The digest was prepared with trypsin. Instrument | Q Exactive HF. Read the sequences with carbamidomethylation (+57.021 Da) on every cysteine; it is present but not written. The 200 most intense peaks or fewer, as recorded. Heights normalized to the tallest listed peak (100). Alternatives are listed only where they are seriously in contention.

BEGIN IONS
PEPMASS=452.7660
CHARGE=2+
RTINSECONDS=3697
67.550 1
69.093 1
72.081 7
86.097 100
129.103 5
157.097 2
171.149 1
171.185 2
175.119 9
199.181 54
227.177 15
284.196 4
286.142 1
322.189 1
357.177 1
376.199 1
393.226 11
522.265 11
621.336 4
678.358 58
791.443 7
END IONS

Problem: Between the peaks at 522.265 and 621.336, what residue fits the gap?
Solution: The match is valine (V): gap 99.071, residue mass 99.068.

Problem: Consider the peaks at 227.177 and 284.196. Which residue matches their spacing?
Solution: Peak-to-peak difference 57.019; matches glycine (G), residue mass 57.021.

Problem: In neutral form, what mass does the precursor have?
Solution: 903.517 Da, from (m/z − 1.00728) × 2.

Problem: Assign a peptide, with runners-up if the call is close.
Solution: LLGVEAFR - 0.99

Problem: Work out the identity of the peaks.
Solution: 175.12 (y1 +R), 322.19 (y2 +F), 393.23 (y3 +A), 522.27 (y4 +E), 621.34 (y5 +V), 678.36 (y6 +G), 791.44 (y7 +L), 227.18 (b2 +LL), 284.20 (b3 +G), 376.20 (y3-NH3), 199.18 (a2), 129.10 (int GV-CO), 157.10 (int GV), 286.14 (int GVE), 357.18 (int GVEA), 72.08 (imm(V)), 86.10 (imm(L/I))

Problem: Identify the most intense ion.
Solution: m/z: 86.097 | Ion: imm(L/I) | Description: the immonium ion of leucine or isoleucine

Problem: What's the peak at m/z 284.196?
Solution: The signal at m/z 284.196 corresponds to b3, namely the first 3 residues (LLG), charge 1+.

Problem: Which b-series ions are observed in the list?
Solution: b2 and b3.

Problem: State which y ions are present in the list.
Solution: y1, y2, y3, y4, y5, y6 and y7.